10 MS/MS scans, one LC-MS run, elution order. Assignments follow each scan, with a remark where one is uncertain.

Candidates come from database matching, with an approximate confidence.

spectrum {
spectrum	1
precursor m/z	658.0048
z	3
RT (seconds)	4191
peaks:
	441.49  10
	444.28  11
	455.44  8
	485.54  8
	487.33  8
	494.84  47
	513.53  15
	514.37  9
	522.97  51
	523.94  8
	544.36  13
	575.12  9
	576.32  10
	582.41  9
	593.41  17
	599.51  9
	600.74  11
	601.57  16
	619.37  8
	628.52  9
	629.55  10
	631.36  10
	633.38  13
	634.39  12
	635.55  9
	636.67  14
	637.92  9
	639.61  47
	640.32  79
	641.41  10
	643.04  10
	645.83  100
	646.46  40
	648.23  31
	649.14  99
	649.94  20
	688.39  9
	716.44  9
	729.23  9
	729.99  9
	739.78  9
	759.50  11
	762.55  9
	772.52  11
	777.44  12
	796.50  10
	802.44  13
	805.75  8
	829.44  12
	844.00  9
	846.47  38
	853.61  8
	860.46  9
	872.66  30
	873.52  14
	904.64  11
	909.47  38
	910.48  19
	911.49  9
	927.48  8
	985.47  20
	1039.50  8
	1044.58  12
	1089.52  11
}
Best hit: EPTSVHYIPSTGTFGIHK via the M+1 peak
Certainty: good, 85%
Competing matches: something unlisted - speculative, 15%
Annotation:
y10++	522.97
y7+ or b14++	759.50
y8+	860.46
b8-H2O+	909.47
b8-H2O+ isotope	910.48
b8+	927.48
y10+	1044.58

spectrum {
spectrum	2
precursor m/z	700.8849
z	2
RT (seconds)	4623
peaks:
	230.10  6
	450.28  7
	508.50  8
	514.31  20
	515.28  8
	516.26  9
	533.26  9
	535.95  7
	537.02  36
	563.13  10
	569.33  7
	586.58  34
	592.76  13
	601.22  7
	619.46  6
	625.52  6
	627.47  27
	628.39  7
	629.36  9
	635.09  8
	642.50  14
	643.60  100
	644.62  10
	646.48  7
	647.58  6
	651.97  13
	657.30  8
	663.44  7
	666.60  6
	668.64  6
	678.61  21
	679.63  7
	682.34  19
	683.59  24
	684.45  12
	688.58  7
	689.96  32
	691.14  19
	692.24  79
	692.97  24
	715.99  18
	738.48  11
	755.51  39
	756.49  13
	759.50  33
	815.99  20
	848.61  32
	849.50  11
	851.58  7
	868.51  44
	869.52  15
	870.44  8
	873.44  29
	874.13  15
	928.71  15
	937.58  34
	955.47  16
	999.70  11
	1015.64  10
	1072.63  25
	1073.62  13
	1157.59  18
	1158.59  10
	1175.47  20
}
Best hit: N[+0.9840]NVGFIQLNRPK
Certainty: fair, 75%
Competing matches: NN[+0.9840]VGFIQLNRPK - speculative, 20%
Positional isomers that this scan does not fully resolve.
Annotation (top candidate):
b2+	230.10
y8++	508.50
y4+	514.31
b5-NH3+	516.26
b5+	533.26
y9++	537.02
y10++	586.58
y5+	627.47
b6-NH3+	629.36
y11++	643.60
b6+	646.48
prec-H2O++	692.24
y6+	755.51
y6+ isotope	756.49
y7-NH3+	851.58
y7+	868.51
y7+ isotope	869.52
y8+	1015.64
y9+	1072.63
y9+ isotope	1073.62
b10+	1157.59
b10+ isotope	1158.59

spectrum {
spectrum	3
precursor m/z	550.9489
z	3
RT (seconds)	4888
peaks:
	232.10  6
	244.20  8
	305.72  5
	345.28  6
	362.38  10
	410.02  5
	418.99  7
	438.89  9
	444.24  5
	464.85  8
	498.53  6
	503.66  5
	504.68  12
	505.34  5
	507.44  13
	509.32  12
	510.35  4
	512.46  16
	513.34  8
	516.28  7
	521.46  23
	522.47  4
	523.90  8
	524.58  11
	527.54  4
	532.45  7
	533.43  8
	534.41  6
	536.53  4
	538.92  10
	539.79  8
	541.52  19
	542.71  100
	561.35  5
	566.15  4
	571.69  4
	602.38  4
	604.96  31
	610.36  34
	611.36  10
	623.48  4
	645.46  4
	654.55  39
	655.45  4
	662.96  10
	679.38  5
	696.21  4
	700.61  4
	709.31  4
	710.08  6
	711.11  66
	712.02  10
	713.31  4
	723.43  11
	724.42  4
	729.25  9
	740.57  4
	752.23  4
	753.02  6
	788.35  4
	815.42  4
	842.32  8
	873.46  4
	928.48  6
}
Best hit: GKLDGN[+0.9840]NDLITFSQK
Certainty: tentative, 50%
Competing matches: GKLDGNN[+0.9840]DLITFSQK - tentative, 45%
Positional isomers that this scan does not fully resolve.
Annotation (top candidate):
y3+ or y6++	362.38
y7++	418.99
b9++	464.85
y4+	509.32
y4+ isotope	510.35
b10-H2O++	512.46
b10++	521.46
y9++	533.43
y5+	610.36
y5+ isotope	611.36
b12++	645.46
y6+	723.43
y6+ isotope	724.42
b14++	753.02
b8+	815.42
b9+	928.48

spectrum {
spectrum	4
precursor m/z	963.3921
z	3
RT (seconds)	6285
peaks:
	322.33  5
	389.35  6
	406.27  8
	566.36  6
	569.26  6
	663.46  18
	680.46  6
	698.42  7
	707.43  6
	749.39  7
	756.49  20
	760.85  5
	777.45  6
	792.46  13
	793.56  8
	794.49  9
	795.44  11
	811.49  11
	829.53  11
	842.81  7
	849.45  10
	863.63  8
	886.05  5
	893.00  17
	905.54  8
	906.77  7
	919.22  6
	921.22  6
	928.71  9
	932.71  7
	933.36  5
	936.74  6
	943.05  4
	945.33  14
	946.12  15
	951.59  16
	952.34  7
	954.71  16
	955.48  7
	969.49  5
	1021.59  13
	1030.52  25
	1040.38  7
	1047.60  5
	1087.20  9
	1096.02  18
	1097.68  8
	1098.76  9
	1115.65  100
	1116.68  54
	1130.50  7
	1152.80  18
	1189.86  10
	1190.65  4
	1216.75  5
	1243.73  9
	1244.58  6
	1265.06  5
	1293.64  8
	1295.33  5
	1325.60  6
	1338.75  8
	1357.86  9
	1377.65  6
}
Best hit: LSQQQLMDC[+57.0215]SWGEGNNAC[+71.0371]DGGEDFR
Certainty: good, 90%
Competing matches: n/a
Annotation:
y2+	322.33
y4+	566.36
y12++	663.46
b6+	698.42
y14++	756.49
y7-H2O+	777.45
y7+	795.44
b7+	829.53
y15++	849.45
y16++	893.00
b17-H2O++	951.59
y8+	969.49
y18-H2O++	1021.59
y18++	1030.52
y9+	1040.38
b18++	1047.60
y19++ or b19-H2O++	1096.02
y20++ or b21-H2O++	1152.80
y21++	1216.75
y12+	1325.60
b24++	1357.86
b11+	1377.65

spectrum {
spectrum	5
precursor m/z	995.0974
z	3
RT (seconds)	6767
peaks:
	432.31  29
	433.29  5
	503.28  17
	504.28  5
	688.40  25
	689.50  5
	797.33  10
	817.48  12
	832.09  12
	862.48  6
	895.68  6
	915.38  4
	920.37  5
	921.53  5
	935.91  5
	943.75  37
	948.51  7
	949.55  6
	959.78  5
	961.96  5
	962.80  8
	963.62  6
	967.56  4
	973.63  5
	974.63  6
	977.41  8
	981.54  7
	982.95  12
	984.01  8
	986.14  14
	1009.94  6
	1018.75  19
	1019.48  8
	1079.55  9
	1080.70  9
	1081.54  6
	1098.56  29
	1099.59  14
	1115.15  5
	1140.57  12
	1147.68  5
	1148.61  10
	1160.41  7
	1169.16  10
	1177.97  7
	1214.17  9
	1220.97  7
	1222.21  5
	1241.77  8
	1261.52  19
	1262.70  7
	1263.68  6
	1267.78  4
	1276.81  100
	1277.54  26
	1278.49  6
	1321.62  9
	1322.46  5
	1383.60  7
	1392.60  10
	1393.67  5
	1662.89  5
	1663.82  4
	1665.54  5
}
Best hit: AGIQGDDVNEVYMGNVC[+71.0371]QAMEGQAPC[+57.0215]R
Certainty: tentative, 40%
Competing matches: something unlisted - tentative, 60%
Annotation:
y3+	432.31
y3+ isotope	433.29
y4+	503.28
y4+ isotope	504.28
y6+	688.40
y6+ isotope	689.50
y7+	817.48
b16++	832.09
y16++	943.75
y8+	948.51
b10-H2O+	981.54
b18++	982.95
b19++	1018.75
y9+	1019.48
b11+	1098.56
b11+ isotope	1099.59
y10+	1147.68
b21++	1148.61
b12+	1261.52
b12+ isotope	1262.70
b24-H2O++	1267.78
b24++	1276.81
y11+	1321.62
y11+ isotope	1322.46
b13+	1392.60
b13+ isotope	1393.67
b16+	1662.89
b16+ isotope	1663.82

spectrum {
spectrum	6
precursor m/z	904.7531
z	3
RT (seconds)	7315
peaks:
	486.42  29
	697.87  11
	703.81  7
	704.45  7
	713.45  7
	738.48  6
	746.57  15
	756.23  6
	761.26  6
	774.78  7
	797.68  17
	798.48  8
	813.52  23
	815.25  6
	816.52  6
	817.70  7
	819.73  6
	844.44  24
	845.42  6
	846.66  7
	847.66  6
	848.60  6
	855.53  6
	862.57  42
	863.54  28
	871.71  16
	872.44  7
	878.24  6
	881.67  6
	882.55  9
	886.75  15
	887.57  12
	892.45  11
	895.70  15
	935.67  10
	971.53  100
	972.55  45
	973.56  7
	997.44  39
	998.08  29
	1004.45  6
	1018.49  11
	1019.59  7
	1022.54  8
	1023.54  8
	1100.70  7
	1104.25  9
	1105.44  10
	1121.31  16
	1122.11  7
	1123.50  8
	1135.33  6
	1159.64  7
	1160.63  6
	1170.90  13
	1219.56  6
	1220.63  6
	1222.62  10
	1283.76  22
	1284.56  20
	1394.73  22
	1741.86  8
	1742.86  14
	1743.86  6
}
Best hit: MIEEPLMC[+57.0215]AYC[+71.0371]VTEPGAGSDVAGIK
Certainty: tentative, 40%
Competing matches: something unlisted - tentative, 60%
Annotation:
y11++	486.42
b6+	713.45
y8+	746.57
a7+	816.52
y16++	819.73
b7+	844.44
b7+ isotope	845.42
b14-H2O++	862.57
b14++	871.71
y11+	971.53
y11+ isotope	972.55
b8+	1004.45
y12+	1100.70
y21++	1105.44
b24++	1283.76
b11-H2O+	1394.73
b14+	1741.86

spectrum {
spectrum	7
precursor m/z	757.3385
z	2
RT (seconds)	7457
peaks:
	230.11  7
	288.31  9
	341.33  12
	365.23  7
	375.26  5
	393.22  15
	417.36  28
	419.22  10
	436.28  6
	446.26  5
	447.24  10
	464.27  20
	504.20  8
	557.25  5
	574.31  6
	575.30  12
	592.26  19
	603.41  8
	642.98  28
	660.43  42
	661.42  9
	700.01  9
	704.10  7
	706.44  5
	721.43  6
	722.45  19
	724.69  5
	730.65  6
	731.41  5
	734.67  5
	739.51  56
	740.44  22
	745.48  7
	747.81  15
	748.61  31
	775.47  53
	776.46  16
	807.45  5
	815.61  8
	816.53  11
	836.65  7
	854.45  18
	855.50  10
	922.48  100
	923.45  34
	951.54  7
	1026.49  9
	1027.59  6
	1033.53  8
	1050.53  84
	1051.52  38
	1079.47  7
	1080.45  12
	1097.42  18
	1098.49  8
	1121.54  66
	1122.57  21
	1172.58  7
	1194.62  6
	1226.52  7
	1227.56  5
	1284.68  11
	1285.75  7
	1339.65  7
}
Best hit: N[+0.9840]NYAQFDGWELR
Certainty: fair, 65%
Competing matches: NN[+0.9840]YAQFDGWELR - speculative, 30%
Positional isomers that this scan does not fully resolve.
Annotation (top candidate):
b2+	230.11
y2+	288.31
a3+	365.23
b3-H2O+	375.26
b3+	393.22
y3+	417.36
a4+	436.28
b4-H2O+	446.26
b4-NH3+	447.24
b4+	464.27
b5-H2O+	574.31
b5-NH3+	575.30
b5+	592.26
y4+	603.41
y10++	642.98
y5+	660.43
y5+ isotope	661.42
y11++	700.01
b6-H2O+	721.43
b6-NH3+	722.45
b6+	739.51
b6+ isotope	740.44
prec-H2O++	748.61
y6+	775.47
y6+ isotope	776.46
b7+	854.45
b7+ isotope	855.50
y7+	922.48
y7+ isotope	923.45
y8-NH3+	1033.53
y8+	1050.53
y8+ isotope	1051.52
b9-H2O+	1079.47
b9-NH3+	1080.45
b9+	1097.42
b9+ isotope	1098.49
y9+	1121.54
y9+ isotope	1122.57
b10+	1226.52
b10+ isotope	1227.56
y10+	1284.68
y10+ isotope	1285.75
b11+	1339.65

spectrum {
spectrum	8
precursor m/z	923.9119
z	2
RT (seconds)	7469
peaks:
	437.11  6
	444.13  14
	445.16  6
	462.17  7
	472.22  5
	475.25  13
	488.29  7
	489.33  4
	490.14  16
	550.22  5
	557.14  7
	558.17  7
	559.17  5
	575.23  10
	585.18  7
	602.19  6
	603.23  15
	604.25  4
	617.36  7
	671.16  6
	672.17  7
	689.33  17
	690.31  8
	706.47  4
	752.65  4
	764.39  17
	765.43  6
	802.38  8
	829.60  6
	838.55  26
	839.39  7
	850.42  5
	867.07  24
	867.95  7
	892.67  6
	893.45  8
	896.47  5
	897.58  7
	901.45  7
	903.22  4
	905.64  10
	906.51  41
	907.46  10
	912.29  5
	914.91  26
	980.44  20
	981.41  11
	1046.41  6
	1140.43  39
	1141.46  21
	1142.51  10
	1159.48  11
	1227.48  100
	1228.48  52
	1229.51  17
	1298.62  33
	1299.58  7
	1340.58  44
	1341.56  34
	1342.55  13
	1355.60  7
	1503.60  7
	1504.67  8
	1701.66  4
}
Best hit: NGN[+0.9840]GYLSC[+57.0215]SEFEDIIK
Certainty: good, 90%
Competing matches: N[+0.9840]GNGYLSC[+57.0215]SEFEDIIK - speculative, 5%
Positional isomers that this scan does not fully resolve.
Annotation (top candidate):
y4+	488.29
b5-NH3+	490.14
b6-H2O+	602.19
b6-NH3+	603.23
b6-NH3+ isotope	604.25
y5+	617.36
b7-H2O+	689.33
y6+	764.39
y6+ isotope	765.43
y14++	838.55
y15++	867.07
y7+	893.45
prec-H2O++	914.91
y8+	980.44
y8+ isotope	981.41
y9+	1140.43
y9+ isotope	1141.46
y10+	1227.48
y10+ isotope	1228.48
y11+	1340.58
y11+ isotope	1341.56
y12+	1503.60
y12+ isotope	1504.67

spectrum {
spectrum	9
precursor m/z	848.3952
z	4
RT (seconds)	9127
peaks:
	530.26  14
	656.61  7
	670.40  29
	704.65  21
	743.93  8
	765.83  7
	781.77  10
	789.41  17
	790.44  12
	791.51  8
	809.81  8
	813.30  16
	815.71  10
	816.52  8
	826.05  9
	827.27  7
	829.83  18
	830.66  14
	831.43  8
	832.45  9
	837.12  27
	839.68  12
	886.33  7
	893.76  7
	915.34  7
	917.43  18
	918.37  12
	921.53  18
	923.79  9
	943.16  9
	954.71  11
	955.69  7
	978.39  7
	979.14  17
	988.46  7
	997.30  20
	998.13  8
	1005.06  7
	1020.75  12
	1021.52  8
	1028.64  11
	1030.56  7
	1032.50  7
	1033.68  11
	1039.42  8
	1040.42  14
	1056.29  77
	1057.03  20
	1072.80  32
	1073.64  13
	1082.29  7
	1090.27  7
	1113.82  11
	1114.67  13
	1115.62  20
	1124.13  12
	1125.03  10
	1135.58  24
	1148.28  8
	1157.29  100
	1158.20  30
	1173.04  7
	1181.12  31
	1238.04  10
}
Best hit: YNC[+57.0215]VEKAESIDEC[+57.0215]DNKFGSILQC[+57.0215]VQAGVR via the M+1 peak
Certainty: fair, 70%
Competing matches: YN[+0.9840]C[+57.0215]VEKAESIDEC[+57.0215]DNKFGSILQC[+57.0215]VQAGVR - speculative, 5%; something unlisted - speculative, 25%
Annotation (top candidate):
y5+	530.26
y7+	789.41
y8+	917.43
y8+ isotope	918.37
b16++	978.39
y9+	1030.56
b28+++	1072.80
b19++	1124.13

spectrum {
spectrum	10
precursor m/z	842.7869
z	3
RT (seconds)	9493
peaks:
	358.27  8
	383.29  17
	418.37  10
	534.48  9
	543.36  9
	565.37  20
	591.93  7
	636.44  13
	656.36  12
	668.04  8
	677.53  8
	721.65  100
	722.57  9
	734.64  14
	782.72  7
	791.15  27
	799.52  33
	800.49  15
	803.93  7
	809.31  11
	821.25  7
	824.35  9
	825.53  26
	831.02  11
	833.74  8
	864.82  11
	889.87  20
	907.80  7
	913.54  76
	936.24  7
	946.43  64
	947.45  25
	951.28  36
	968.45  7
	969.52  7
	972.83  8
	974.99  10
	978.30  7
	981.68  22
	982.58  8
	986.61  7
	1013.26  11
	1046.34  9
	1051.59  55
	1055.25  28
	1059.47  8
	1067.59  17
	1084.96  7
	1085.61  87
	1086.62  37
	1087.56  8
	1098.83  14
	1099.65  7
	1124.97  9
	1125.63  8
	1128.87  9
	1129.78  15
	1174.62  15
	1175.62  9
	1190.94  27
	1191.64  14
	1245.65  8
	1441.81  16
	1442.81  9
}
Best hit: [+57.0215]-VLSDAIKDSVPVADIFYAFSALK
Certainty: fair, 70%
Competing matches: something unlisted - speculative, 30%
Annotation:
y4+	418.37
b5+ or b10++	543.36
y5+	565.37
b11++	591.93
y6+	636.44
b6+	656.36
b13-H2O++	668.04
y13++	721.65
b14++	734.64
b15++	791.15
y7+	799.52
y7+ isotope	800.49
b16++	864.82
y17++	936.24
y8+	946.43
y8+ isotope	947.45
b9-H2O+	968.45
b18++	981.68
b9+	986.61
b19++	1055.25
y9+	1059.47
b10-H2O+	1067.59
b10+ or y20++	1085.61
b20++	1098.83
y10+	1174.62
y10+ isotope	1175.62
b22++	1190.94
y11+	1245.65
y13+	1441.81
y13+ isotope	1442.81

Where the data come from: Taxonomy: Magallana gigas. Experimental condition: material: gill mitochondria; extract: phosphoprotein-enriched mitochondrial proteins. The enzyme used for digestion was trypsin. Note that fragmentation was by CID. Low-resolution MS/MS; allow 0.5 m/z on fragment masses.